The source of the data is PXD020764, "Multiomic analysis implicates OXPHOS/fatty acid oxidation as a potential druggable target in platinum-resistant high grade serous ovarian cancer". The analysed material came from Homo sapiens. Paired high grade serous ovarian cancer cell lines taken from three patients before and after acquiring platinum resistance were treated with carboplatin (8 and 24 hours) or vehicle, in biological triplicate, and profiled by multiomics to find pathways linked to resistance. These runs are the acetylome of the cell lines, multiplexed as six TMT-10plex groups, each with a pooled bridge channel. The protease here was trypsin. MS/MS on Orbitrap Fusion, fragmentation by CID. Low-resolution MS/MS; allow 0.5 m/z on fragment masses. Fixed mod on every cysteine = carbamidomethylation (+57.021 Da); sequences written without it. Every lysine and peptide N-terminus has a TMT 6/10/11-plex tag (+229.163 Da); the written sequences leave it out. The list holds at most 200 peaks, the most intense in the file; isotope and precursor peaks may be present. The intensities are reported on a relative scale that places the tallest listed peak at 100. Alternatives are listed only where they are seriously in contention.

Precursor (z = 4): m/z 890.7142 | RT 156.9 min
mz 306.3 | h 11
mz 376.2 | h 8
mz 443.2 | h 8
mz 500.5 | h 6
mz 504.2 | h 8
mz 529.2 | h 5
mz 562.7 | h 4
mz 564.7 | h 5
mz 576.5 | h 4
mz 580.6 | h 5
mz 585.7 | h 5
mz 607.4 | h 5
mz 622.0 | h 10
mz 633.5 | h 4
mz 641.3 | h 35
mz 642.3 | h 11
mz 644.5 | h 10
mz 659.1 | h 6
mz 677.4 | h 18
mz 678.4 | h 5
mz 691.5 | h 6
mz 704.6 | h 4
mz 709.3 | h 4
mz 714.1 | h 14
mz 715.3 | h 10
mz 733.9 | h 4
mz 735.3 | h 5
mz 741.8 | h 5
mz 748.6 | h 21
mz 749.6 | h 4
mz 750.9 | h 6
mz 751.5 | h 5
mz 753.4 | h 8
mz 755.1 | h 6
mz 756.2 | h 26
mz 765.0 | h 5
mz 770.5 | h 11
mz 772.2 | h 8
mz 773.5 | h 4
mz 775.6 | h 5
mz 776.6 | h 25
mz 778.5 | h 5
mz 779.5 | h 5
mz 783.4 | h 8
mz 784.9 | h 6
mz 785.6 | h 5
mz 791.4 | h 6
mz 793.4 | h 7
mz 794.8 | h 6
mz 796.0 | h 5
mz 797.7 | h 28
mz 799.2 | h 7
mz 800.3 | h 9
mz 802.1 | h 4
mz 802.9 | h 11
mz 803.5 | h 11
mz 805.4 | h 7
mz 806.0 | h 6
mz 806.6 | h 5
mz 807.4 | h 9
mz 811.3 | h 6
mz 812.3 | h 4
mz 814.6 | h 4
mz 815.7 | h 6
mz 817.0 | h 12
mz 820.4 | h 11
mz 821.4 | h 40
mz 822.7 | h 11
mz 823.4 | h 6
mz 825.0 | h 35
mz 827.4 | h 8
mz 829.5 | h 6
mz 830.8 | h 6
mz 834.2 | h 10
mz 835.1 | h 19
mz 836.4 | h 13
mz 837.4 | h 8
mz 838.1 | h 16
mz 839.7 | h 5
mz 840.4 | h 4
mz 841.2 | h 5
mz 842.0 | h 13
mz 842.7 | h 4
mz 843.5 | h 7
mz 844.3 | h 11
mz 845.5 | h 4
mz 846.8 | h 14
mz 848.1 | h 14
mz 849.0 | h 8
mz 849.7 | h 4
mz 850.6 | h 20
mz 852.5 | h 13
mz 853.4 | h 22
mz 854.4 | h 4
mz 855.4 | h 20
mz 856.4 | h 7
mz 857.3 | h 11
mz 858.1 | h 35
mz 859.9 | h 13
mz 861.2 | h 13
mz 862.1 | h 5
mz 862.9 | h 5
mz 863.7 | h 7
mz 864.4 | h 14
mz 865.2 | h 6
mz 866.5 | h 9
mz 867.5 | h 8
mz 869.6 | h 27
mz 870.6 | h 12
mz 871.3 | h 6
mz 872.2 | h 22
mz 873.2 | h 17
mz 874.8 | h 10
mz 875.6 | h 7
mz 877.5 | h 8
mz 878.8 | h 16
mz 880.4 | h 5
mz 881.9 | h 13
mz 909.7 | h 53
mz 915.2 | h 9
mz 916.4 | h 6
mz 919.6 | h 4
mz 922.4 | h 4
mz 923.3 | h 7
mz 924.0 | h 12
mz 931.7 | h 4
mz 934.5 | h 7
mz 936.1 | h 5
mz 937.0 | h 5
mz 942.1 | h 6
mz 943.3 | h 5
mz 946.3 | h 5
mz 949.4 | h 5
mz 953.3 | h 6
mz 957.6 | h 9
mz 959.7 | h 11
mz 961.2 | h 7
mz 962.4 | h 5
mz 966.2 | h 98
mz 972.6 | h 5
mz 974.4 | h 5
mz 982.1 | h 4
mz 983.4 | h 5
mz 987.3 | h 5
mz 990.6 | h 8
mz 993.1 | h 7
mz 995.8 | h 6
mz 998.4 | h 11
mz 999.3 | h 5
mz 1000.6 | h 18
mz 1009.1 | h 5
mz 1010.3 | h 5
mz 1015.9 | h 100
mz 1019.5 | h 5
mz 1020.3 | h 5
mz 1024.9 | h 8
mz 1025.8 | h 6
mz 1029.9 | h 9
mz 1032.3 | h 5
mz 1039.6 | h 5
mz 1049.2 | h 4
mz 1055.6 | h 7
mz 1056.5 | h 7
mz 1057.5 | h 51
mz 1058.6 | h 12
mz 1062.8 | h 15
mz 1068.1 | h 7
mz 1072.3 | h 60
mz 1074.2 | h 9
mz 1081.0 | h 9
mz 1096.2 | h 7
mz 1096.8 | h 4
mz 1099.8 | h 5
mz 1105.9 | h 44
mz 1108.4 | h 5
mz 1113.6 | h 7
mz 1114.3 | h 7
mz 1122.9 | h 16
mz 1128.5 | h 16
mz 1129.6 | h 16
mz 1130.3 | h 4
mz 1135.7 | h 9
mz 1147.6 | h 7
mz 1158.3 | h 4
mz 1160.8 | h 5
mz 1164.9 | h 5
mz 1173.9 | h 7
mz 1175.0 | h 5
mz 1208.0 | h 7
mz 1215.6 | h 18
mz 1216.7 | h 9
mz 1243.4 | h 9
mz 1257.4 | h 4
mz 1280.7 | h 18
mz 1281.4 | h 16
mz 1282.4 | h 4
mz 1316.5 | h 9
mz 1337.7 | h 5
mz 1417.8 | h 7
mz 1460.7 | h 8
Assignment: WQNNLLPSRQFGFIVLTTSAGIMDHEEAR
ID confidence: 0.99
Other candidates: none
Mods: only the fixed ones
Calculated mass: 3558.8245 Da
Precursor error: +0.9 ppm
Bond coverage: 14 of 28
Taxon: Homo sapiens
Ions assigned:
ion	m/z
y4	504.2
y5	641.3
y5 isotope	642.3
y22+++	822.7
y16++	872.2
b13++	909.7
b14++	966.2
b6	998.4
b6 isotope	999.3
y8	1000.6
b15++	1015.9
y9	1057.5
y9 isotope	1058.6
b16++	1072.3
b27+++	1105.9
b17++	1122.9
y10	1128.5
y11	1215.6
b20-H2O++	1243.4
b21++	1280.7
y12	1316.5